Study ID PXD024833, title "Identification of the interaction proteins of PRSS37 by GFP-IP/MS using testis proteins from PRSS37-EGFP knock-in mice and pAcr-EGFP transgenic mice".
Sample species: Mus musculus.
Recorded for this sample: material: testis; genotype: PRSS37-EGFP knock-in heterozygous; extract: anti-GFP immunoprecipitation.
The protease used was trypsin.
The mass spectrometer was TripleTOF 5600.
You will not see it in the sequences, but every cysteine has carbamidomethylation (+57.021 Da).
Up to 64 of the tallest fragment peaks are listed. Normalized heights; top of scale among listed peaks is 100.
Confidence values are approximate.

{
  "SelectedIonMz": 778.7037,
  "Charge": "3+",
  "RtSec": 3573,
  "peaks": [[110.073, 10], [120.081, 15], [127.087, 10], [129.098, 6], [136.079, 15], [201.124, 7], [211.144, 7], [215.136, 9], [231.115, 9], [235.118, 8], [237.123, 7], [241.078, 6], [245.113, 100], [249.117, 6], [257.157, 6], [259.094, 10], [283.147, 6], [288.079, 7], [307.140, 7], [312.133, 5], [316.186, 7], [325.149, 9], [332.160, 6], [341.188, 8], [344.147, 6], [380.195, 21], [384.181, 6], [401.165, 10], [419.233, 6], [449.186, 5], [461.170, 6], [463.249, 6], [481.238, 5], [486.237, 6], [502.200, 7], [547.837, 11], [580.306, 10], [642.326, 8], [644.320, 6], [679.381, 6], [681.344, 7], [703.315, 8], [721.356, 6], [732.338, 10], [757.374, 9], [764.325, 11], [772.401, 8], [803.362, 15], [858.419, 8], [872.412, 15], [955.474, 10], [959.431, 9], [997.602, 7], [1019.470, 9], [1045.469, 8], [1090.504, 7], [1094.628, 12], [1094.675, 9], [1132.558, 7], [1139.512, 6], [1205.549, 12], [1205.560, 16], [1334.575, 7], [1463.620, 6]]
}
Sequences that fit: {"KRIDEDDFADEELGDDLLPE": "90%"}
Mods: none
Molecular formula: C99H152N24O41
Calculated mass: 2333.0547 Da
Matched intensity: 33%
Bond coverage: 9 of 19
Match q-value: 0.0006
Protein match: Intraflagellar transport protein 88 homolog (Ift88, Q61371)
Location: 805-824
Organism: Mus musculus
What each peak is: y2 (245.113), b4^2 (257.157), b6 (757.374), b7 (872.412), b8 (1019.470), b9 (1090.504), b10 (1205.549), b11 (1334.575), b12 (1463.620), b18^2 (1045.469), int. GDD (288.079), int. LGDD (401.165), immonium F (120.081)